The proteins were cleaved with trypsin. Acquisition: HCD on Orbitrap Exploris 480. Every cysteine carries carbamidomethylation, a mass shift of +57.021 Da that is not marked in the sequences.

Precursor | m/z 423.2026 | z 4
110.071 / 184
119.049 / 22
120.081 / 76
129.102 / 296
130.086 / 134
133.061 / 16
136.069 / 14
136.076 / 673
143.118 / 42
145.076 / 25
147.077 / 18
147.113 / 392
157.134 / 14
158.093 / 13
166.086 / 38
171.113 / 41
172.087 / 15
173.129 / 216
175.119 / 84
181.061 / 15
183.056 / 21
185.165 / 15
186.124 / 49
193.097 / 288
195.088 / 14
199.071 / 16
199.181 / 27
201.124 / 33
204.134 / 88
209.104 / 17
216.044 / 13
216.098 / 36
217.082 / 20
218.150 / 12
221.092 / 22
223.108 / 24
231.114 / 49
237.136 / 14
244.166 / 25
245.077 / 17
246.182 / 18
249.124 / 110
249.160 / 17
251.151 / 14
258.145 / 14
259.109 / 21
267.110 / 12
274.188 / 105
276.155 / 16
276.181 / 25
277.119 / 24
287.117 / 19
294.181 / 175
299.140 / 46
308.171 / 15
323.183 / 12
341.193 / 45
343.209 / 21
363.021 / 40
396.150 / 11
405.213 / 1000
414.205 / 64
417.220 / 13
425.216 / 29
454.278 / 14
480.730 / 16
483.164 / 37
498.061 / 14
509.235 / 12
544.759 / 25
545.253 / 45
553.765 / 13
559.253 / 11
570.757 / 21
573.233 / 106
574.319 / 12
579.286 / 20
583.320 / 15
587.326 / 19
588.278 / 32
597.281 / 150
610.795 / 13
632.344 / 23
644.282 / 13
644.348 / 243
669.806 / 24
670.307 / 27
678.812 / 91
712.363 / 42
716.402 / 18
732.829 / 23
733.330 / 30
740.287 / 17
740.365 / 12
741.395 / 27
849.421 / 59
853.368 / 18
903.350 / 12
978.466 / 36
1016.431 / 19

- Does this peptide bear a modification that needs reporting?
  Modifications to report: none.

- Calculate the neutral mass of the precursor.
  Subtract 1.00728 from the m/z and multiply the result by 4: 1688.781 Da.

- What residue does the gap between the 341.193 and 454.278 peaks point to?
  For a gap of 113.085, the match is leucine or isoleucine (L/I), with residue mass 113.084.

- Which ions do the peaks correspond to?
  147.113 y1 +K, 204.134 y2 +G, 341.193 y3 +H, 454.278 y4 +L, 583.320 y5 +E, 712.363 y6 +E, 849.421 y7 +H, 425.216 y7^2, 978.466 y8 +E, 553.765 y9^2 +Q, 597.281 y10^2 +S, 678.812 y11^2 +Y, 171.113 b2 +LG, 129.102 y1-H2O, 130.086 y1-NH3, 186.124 y2-H2O, 323.183 y3-H2O, 480.730 y8-H2O^2, 544.759 y9-H2O^2, 545.253 y9-NH3^2, 588.278 y10-H2O^2, 669.806 y11-H2O^2, 143.118 a2, 308.171 LHG internal, 396.150 EHE internal, 509.235 HEEL internal, 110.071 imm H, 136.076 imm Y, 670.307 y11-H2O^2 isotope

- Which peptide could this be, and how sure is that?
  - LGYYSQEHEELHGK | confident

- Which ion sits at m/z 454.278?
  The identity of the m/z 454.278 peak is y4: the last 4 residues (LHGK), charge 1+.

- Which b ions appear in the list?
  b2.

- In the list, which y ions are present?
  y1, y2, y3, y4, y5, y6, y7, y8, y9, y10 and y11.

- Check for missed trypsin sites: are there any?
  No missed sites.